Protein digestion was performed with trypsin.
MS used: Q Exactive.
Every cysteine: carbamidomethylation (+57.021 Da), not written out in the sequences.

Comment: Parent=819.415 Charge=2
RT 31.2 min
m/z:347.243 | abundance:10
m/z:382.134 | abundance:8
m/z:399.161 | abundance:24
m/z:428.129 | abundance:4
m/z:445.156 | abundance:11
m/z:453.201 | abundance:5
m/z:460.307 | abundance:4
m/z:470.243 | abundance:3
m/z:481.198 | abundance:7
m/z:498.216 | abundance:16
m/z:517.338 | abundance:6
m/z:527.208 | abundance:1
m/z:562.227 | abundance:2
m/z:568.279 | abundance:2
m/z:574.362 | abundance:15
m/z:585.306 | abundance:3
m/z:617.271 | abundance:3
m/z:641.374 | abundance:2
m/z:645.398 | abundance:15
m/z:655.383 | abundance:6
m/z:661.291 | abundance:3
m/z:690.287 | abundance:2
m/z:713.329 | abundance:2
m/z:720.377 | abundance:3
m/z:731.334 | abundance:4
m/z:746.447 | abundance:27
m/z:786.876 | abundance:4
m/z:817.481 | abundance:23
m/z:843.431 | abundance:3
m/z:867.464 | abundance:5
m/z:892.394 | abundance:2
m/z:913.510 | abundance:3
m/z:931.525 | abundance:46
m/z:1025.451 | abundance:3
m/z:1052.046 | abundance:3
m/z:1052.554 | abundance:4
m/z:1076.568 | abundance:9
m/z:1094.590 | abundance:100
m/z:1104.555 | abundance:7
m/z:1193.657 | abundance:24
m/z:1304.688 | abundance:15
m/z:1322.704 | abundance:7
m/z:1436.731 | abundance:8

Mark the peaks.
517.338 [y5]; 574.362 [y6 +G]; 645.398 [y7 +A]; 746.447 [y8 +T]; 817.481 [y9 +A]; 931.525 [y10 +N]; 1094.590 [y11 +Y]; 1193.657 [y12 +V]; 1322.704 [y13 +T(fo)]; 1436.731 [y14 +N]; 892.394 [b8]; 913.510 [y10-H2O]; 1076.568 [y11-H2O]; 1304.688 [y13-H2O]; 527.208 [b5-NH3]

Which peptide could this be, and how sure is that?
SNNT(fo)VYNATAGGIISK (85%)

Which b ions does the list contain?
b8.

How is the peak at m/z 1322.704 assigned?
m/z 1322.704 corresponds to y13, i.e. the last 13 residues (TVYNATAGGIISK), charge 1+.

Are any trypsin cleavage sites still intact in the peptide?
No missed cleavages.

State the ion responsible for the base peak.
The annotation at m/z 1094.590 is y11, which stands for the last 11 residues (YNATAGGIISK), charge 1+.